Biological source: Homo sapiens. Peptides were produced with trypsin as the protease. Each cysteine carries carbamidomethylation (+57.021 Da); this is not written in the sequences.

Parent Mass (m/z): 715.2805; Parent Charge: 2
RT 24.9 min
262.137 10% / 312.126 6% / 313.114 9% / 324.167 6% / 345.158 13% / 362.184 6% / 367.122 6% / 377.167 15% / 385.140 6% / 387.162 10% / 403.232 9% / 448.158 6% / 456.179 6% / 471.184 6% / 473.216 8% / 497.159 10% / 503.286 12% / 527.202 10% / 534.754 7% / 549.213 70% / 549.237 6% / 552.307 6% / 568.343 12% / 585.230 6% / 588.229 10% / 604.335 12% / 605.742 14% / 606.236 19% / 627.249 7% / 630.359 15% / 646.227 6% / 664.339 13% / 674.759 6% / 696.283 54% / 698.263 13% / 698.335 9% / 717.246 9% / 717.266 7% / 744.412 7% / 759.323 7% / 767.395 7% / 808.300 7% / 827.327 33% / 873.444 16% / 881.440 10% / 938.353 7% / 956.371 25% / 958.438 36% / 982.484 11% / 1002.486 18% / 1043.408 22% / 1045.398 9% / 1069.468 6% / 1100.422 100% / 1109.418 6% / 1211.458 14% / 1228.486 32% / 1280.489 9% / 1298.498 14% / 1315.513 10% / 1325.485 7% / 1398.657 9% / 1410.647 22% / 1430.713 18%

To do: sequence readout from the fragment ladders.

Precursor: m/z 715.2805; charge: 2+; neutral mass: 1428.546 Da.

y series, read from the C-terminus, starting from water plus a proton (19.018):
y2 262.137: +243.119 = a gap, perhaps D + K, or G + W, or R + S
y3 377.167: +115.030 = D
y5 549.213: +172.046 = a gap, perhaps D + G
y6 696.283: +147.070 = F
y7 827.327: +131.044 = M
y8 956.371: +129.044 = E
y9 1043.408: +87.037 = S
y10 1100.422: +57.014 = G
y11 1228.486: +128.064 = Q
y12 1315.513: +87.027 = S
Final y -> MH+: 114.04 = N

The b ions, taken from the N-terminus, build up from a proton (1.007):
b(n) 387.162: +386.155 = a stretch that the mass alone does not identify
b(n) 938.353: +551.191 = a stretch that the mass alone does not identify

Across the two ladders, b 938.353 to the complement of y 549.213: 57.00 = G
Across the two ladders, b 938.353 to the complement of y 377.167: 115.04 = D

So far the sequence reads NSQGSEMFGDD{243.119}, with masses in place of the unread parts.

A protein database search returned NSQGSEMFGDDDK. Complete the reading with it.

The gap of 243.119 is DK, calculated 243.122.
Peptide mass: 1428.546 Da (calculated).

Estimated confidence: very strong
Assignments: 262.137: y2, 312.126: b3-H2O, 313.114: b3-NH3, 377.167: y3, 387.162: b4, 456.179: b5-H2O, 549.213: y5, 585.230: b6-H2O, 605.742: y11-H2O++, 606.236: y11-NH3++, 696.283: y6, 717.246: b7-NH3, 827.327: y7, 938.353: b9, 956.371: y8, 1043.408: y9, 1100.422: y10, 1211.458: y11-NH3, 1228.486: y11, 1298.498: y12-NH3, 1315.513: y12